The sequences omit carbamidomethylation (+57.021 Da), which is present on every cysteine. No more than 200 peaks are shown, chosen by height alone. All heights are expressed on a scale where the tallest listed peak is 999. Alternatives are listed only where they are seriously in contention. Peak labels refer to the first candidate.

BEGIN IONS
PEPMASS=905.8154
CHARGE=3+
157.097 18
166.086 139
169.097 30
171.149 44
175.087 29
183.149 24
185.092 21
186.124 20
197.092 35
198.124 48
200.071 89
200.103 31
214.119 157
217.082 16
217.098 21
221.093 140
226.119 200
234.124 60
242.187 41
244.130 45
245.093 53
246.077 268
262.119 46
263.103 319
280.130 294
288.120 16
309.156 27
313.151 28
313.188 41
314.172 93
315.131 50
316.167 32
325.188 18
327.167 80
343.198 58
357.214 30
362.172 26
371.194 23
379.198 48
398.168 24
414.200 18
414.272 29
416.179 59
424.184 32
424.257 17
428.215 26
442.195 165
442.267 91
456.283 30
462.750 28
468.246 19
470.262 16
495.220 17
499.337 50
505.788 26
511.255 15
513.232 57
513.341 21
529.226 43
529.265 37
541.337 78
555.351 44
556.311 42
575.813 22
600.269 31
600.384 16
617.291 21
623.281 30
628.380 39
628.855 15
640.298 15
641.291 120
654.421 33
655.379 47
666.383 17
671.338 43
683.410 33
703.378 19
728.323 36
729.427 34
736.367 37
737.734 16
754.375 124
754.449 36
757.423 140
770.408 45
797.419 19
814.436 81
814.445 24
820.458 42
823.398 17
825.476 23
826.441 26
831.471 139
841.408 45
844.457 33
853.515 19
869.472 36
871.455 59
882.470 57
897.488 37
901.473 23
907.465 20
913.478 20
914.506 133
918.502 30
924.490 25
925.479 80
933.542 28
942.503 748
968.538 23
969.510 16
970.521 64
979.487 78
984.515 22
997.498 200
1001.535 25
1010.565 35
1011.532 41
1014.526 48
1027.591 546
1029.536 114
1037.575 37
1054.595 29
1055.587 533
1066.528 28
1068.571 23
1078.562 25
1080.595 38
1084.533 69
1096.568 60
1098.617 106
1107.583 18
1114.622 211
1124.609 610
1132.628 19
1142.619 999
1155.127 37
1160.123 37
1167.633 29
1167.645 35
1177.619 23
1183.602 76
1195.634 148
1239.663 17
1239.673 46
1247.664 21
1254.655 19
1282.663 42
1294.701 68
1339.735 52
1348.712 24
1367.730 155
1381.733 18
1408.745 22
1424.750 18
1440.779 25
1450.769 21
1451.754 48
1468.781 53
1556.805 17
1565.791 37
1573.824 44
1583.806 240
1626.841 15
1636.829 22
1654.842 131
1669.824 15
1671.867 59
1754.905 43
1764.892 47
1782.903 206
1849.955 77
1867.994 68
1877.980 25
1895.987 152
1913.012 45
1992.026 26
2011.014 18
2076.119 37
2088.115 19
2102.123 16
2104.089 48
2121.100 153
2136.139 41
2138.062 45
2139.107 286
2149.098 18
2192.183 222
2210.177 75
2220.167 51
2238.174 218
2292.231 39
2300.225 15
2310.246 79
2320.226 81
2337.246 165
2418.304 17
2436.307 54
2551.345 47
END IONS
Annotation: y1 +F (166.086), y2 +N (280.130), y3 +V (379.198), y7 (820.458), y8 +L (933.542), y11 +DAQ (1247.664), y12 +T (1348.712), y14 +PQ (1573.824), b4 (499.337), b5 +E (628.380), b6 +E (757.423), b7 +G (814.436), b8 +Q (942.503), b9 +I (1055.587), b10 +S (1142.619), b11 +P (1239.673), b12 +Q (1367.730), b13 +T (1468.781), b14 +D (1583.806), b15 +A (1654.842), b16 +Q (1782.903), b17 +L (1895.987), b19 +KD (2139.107), b20 +V (2238.174), b21 +V (2337.246), b22 +V (2436.307), y2-H2O (262.119), y2-NH3 (263.103), y3-NH3 (362.172), y10-H2O (1114.622), y14-NH3 (1556.805), b7-NH3 (797.419), b8-H2O (924.490), b8-NH3 (925.479), b8-H2O²⁺ (462.750), b9-H2O (1037.575), b10-H2O (1124.609), b13-H2O (1450.769), b13-NH3 (1451.754), b14-H2O (1565.791), b15-H2O (1636.829), b16-H2O (1764.892), b17-H2O (1877.980), b19-H2O (2121.100), b20-H2O (2220.167), b21-NH3 (2320.226), b21-H2O²⁺ (1160.123), b22-H2O (2418.304), a5 (600.384), a6 (729.427), a8 (914.506), a9 (1027.591), a12 (1339.735), a13 (1440.779), a15 (1626.841), a16 (1754.905), a17 (1867.994), a20 (2210.177), int. SP-CO (157.097), int. SP (185.092), int. VN-CO (186.124), int. PQ-CO (198.124), int. AQ (200.103), int. VN (214.119), int. TD (217.082), int. PQ (226.119), int. LK (242.187), int. KD (244.130), int. TDA (288.120), int. PQT-H2O (309.156), int. SPQ (313.151), int. AQL (313.188), int. DVV (314.172), int. EGQ (315.131), int. PQT (327.167), int. KDV (343.198), int. LKD (357.214), int. SPQT (414.200), int. QTDA (416.179), int. EGQI (428.215), int. PQTD (442.195), int. KDVV (442.267), int. LKDV (456.283), int. PQTDA (513.232), int. PQTDAQ (641.291)
Top candidate: KTIREEGQISPQTDAQLKDVVVNF (99%)
Mods: none
Formula: C118H195N33O40
Precursor mass error: +0.2 ppm
Bonds covered: 19 of 23
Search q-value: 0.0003
Protein match: ATP synthase subunit alpha, mitochondrial (atp-1, Q9XXK1)
Protein's organism: Caenorhabditis elegans
Neutral mass: 2714.424 Da
Stretches of unproven order: K1-R4, K18-D19

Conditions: The sample was taken from Caenorhabditis elegans. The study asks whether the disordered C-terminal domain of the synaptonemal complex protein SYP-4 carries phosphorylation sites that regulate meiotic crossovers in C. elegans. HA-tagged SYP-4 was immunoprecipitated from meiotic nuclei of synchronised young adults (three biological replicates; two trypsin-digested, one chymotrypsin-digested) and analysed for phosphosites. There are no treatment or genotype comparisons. Sample conditions: strain: syp-4::ha(ie29); gfp::cosa-1(meIs8); genotype: HA-tagged SYP-4, GFP-tagged COSA-1; material: meiotic nuclei from germline; time: young adult (48 hours after L1); medium: peptone-enriched nematode growth medium with E. coli OP50; treatment: bait: anti-HA antibody (SYP-4::HA); extract: anti-HA immunoprecipitation, in-gel digestion. Digestion of the proteins employed chymotrypsin.